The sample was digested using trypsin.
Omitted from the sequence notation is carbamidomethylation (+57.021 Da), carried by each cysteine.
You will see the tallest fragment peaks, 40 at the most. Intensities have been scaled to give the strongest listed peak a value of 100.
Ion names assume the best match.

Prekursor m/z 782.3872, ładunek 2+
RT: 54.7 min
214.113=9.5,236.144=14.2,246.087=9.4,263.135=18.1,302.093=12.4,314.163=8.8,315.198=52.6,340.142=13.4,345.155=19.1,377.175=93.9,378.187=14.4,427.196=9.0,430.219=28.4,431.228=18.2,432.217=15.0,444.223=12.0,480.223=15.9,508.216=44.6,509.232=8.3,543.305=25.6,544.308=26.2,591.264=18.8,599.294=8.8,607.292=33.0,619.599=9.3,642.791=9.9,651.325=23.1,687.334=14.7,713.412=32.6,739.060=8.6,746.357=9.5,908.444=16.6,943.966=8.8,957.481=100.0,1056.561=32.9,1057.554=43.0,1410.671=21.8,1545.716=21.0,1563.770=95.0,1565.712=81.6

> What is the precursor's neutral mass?
Neutral mass: 1562.760 Da; formula: (m/z − 1.00728) × 2.

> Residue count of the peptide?
Residue count: 14.

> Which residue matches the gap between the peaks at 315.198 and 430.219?
The gap amounts to 115.021; the matching residue is aspartate (D) at residue mass 115.027.

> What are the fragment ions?
- 315.198: y3
- 430.219: y4
- 543.305: y5
- 713.412: y7
- 957.481: y9
- 1056.561: y10
- 651.325: y12(2+)
- 263.135: b2
- 377.175: b3
- 508.216: b4
- 607.292: b5
- 642.791: y12-NH3(2+)
- 480.223: a4
- 246.087: NM internal
- 302.093: EN[Deamidated]G internal
- 345.155: VNM internal
- 444.223: VNMV internal

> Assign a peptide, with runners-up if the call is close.
YVNMVEN[Deamidated]GILDPAK, 0.98

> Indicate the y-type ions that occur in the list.
y3, y4, y5, y7, y9, y10 and y12.

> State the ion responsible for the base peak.
m/z 957.481 = y9; the last 9 residues (ENGILDPAK), charge 1+.